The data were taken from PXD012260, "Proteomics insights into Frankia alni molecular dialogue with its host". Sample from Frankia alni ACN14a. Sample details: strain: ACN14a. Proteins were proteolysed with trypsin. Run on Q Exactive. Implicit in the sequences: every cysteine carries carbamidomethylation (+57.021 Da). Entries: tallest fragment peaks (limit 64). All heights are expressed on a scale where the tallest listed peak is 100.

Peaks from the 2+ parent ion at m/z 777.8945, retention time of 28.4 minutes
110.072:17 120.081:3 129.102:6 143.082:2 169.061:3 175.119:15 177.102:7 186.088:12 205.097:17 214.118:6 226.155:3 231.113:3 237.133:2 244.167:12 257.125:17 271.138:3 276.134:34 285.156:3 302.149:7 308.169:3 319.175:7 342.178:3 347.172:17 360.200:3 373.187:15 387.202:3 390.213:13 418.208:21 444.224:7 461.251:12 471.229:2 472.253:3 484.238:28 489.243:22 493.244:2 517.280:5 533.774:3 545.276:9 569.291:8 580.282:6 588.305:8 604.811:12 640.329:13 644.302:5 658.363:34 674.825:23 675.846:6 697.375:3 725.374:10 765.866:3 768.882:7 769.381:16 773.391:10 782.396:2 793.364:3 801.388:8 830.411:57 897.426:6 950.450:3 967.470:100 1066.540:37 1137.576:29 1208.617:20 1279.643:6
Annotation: 175.119 is y1 +R, 360.200 is y3 +GQ, 545.276 is y5 +GQ, 658.363 is y6 +L, 773.391 is y7 +D, 830.411 is y8 +G, 967.470 is y9 +H, 484.238 is y9²⁺, 1066.540 is y10 +V, 533.774 is y10²⁺, 1137.576 is y11 +A, 569.291 is y11²⁺, 1208.617 is y12 +A, 604.811 is y12²⁺, 1279.643 is y13 +A, 640.329 is y13²⁺, 675.846 is y14²⁺ +A, 205.097 is b2 +GF, 276.134 is b3 +A, 347.172 is b4 +A, 418.208 is b5 +A, 489.243 is b6 +A, 725.374 is b8 +VH, 782.396 is b9 +G, 897.426 is b10 +D, 950.450 is y9-NH3, 177.102 is a2, 319.175 is a4, 390.213 is a5, 461.251 is a6, 697.375 is a8, 768.882 is precursor-H2O²⁺, 769.381 is precursor-NH3²⁺, 143.082 is AA internal, 186.088 is GQ internal, 214.118 is AAA internal, 237.133 is VH internal, 285.156 is AAAA internal, 308.169 is AVH internal, 110.072 is imm(H), 120.081 is imm(F)
Putative peptide: GFAAAAVHGDLGQGQR, probability 0.99
Monoisotopic mass: 1553.7699 Da; Backbone bonds with an ion: 12 of 15; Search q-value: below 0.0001; Source protein: RNA helicase (rhlE, Q0RCZ1); Residues: 248-263; Organism: Frankia alni; Order taken from the database: G1-F2, G12-Q13, G14-Q15